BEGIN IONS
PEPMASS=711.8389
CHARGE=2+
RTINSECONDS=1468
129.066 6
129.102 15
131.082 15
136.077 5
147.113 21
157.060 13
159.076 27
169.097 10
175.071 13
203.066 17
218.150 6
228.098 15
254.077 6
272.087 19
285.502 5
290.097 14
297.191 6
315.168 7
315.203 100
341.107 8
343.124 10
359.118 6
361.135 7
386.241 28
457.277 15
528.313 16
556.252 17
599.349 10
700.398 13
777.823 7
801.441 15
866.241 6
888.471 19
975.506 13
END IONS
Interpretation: ASSDSSSTTAAAAPAK - 99%
Mods: none | Theoretical neutral mass: 1421.6634 Da | Bond coverage: 13 of 15 | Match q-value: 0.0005 | Cleavage: one end was not made by the enzyme | Order not fixed by the main ion series: A1-S2, S3-D4
Ion assignments: y1-H2O 129.102, a2 131.082, y1 147.113, internal SS-H2O 157.060, b2 159.076, internal AP 169.097, internal SS 175.071, internal SD 203.066, y2 218.150, b3-H2O 228.098, internal SSD-H2O 272.087, internal SSD 290.097, y3-H2O 297.191, internal TAAA 315.168, y3 315.203, b4-H2O 343.124, b4 361.135, y4 386.241, y5 457.277, y6 528.313, y7 599.349, y8 700.398, y9 801.441, y10 888.471, y11 975.506

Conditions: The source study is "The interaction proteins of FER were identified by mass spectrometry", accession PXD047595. The analysed material came from Arabidopsis thaliana. Recorded for this sample: genotype: FER-GFP transgenic; treatment: FER-GFP pull-down. Proteins were digested with trypsin. Peptides were fragmented with HCD and the spectra were recorded on Q Exactive Plus.